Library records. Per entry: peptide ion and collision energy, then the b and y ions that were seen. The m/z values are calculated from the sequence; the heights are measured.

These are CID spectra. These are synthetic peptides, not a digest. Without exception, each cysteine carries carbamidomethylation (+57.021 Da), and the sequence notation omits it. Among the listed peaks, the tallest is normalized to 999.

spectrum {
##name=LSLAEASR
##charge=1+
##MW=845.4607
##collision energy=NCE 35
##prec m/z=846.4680
262.15:50 = y2+
314.21:160 = b3+
333.19:999 = y3+
385.24:230 = b4+
462.23:160 = y4+
514.29:160 = b5+
533.27:190 = y5+
585.32:150 = b6+
646.35:400 = y6+
672.36:100 = b7+
733.38:170 = y7+
}

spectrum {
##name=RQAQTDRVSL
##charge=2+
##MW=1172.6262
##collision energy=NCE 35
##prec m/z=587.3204
219.13:70 = y2+
285.17:20 = b2+
356.20:60 = b3+
428.72:400 = b7++
474.30:999 = y4+
478.26:70 = b8++
484.26:90 = b4+
521.77:380 = b9++
690.38:20 = y6+
700.34:919 = b6+
818.44:30 = y7+
889.47:80 = y8+
1017.53:140 = y9+
}

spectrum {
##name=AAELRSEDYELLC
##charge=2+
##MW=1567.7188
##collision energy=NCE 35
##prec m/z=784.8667
292.13:190 = y2+
385.21:10 = b4+
405.22:100 = y3+
518.24:20 = b9++
534.26:110 = y4+
541.31:110 = b5+
582.76:100 = b10++
628.34:40 = b6+
639.30:999 = b11++
649.31:20 = y10++
695.85:799 = b12++
697.32:80 = y5+
713.83:70 = y11++
749.35:40 = y12++
757.38:170 = b7+
812.35:20 = y6+
872.41:100 = b8+
941.39:20 = y7+
1028.42:50 = y8+
1035.47:230 = b9+
1164.52:390 = b10+
1184.53:20 = y9+
1277.60:629 = b11+
1297.61:10 = y10+
1390.68:679 = b12+
}

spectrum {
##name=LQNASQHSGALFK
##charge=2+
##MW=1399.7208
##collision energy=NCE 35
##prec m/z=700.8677
242.15:156 = b2+
294.18:193 = y2+
356.19:84 = b3+
380.21:12 = y7++
407.27:108 = y3+
427.23:84 = b4+
444.24:12 = y8++
462.22:12 = b9++
478.30:48 = y4+
487.76:72 = y9++
497.74:60 = b10++
514.26:48 = b5+
523.27:48 = y10++
535.32:169 = y5+
554.28:84 = b11++
580.30:999 = y11++
622.36:361 = y6+
627.81:120 = b12++
642.32:84 = b6+
644.33:144 = y12++
759.41:421 = y7+
779.38:217 = b7+
866.41:132 = b8+
887.47:180 = y8+
923.43:48 = b9+
974.51:686 = y9+
994.47:193 = b10+
1045.54:289 = y10+
1107.55:361 = b11+
1159.59:674 = y11+
1254.62:265 = b12+
}

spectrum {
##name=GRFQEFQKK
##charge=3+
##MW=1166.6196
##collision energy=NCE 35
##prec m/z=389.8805
138.11:15 = y2++
147.11:184 = y1+
214.13:215 = b2+
245.13:77 = b4++
275.67:999 = y4++
309.65:92 = b5++
340.19:46 = y5++
361.20:292 = b3+
403.27:292 = y3+
404.22:92 = y6++
447.22:31 = b7++
477.76:138 = y7++
489.26:584 = b4+
511.26:353 = b8++
550.33:676 = y4+
618.30:738 = b5+
679.38:200 = y5+
765.37:77 = b6+
893.43:108 = b7+
}

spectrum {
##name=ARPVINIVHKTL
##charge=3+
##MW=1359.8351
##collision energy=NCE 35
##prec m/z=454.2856
132.10:10 = y1+
212.64:20 = b4++
228.15:100 = b2+
233.15:90 = y2+
249.66:160 = y4++
269.18:70 = b5++
299.19:290 = y5++
325.20:20 = b3+
326.20:400 = b6++
355.73:200 = y6++
361.24:190 = y3+
382.74:609 = b7++
412.75:250 = y7++
424.27:490 = b4+
432.28:270 = b8++
469.30:40 = y8++
498.30:989 = y4+
500.81:220 = b9++
518.83:20 = y9++
537.35:430 = b5+
564.85:999 = b10++
567.36:140 = y10++
597.37:889 = y5+
615.38:509 = b11++
651.39:979 = b6+
710.46:150 = y6+
764.48:539 = b7+
824.50:80 = y7+
863.55:120 = b8+
1000.61:20 = b9+
}

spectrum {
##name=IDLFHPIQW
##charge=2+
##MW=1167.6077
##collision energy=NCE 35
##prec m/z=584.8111
205.10:295 = y1+
229.12:84 = b2+
333.16:155 = y2+
342.20:70 = b3+
470.76:84 = y7++
482.77:211 = b8++
489.27:42 = b4+
528.27:42 = y8++
543.29:281 = y4+
626.33:295 = b5+
680.35:113 = y5+
827.42:98 = y6+
836.47:324 = b7+
940.50:169 = y7+
964.53:999 = b8+
1055.53:42 = y8+
}

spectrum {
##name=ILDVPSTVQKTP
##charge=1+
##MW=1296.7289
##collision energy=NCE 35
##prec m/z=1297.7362
673.39:20 = y6+
726.40:50 = b7+
825.47:80 = b8+
857.47:150 = y8+
953.53:80 = b9+
956.54:210 = y9+
1071.57:40 = y10+
1081.63:140 = b10+
1182.67:999 = b11+
}